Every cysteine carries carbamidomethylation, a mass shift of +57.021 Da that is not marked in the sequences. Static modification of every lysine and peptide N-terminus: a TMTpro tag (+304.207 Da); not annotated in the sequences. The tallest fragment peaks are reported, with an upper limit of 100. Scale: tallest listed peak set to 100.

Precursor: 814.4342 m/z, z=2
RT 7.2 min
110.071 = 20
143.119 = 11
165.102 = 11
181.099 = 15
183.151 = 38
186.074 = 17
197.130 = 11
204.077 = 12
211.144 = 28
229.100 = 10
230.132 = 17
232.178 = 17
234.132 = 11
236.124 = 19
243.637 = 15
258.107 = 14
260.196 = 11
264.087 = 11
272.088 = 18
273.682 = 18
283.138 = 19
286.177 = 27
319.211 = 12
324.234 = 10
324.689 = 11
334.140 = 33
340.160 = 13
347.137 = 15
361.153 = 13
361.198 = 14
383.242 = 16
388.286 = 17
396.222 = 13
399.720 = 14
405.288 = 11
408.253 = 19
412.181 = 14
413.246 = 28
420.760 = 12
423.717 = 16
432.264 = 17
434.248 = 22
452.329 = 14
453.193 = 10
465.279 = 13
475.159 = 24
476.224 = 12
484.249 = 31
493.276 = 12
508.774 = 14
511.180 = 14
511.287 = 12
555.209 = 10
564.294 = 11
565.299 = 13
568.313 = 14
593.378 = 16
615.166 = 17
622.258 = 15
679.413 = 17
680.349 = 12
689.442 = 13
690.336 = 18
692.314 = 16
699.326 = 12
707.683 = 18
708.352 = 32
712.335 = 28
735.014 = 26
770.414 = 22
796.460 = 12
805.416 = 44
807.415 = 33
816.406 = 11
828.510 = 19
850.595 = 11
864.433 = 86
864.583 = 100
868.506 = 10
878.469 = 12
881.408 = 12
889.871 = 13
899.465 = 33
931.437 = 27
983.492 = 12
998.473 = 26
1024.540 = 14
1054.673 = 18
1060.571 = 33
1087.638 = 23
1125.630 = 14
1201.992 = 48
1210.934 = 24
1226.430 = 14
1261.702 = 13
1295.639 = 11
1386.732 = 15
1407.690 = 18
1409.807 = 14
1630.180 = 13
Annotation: 286.177 is y3+ +PIG | 511.287 is y6+ +PAG | 568.313 is y7+ +G | 564.294 is b3+ +GSD | 708.352 is b5+ +GS | 807.415 is b6+ +V | 864.433 is b7+ +G | 1060.571 is b9+ +PV | 690.336 is b5-H2O+ | 805.416 is precursor-H2O++
Likeliest peptide: GSDGSVGPVGPAGPIG, 0.75
Precursor neutral mass: 1626.854 Da

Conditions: The sample was obtained from Homo sapiens. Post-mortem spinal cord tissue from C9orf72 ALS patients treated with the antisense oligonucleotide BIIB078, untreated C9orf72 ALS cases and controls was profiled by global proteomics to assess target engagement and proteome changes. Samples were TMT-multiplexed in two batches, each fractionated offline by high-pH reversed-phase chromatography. Recorded for this sample: run type: fraction series; material: spinal cord tissue; extract: high-pH reversed-phase peptide fraction; fraction: 60. Proteins were digested with trypsin. The peptide ions were fragmented by HCD; the mass spectrometer was Orbitrap Astral.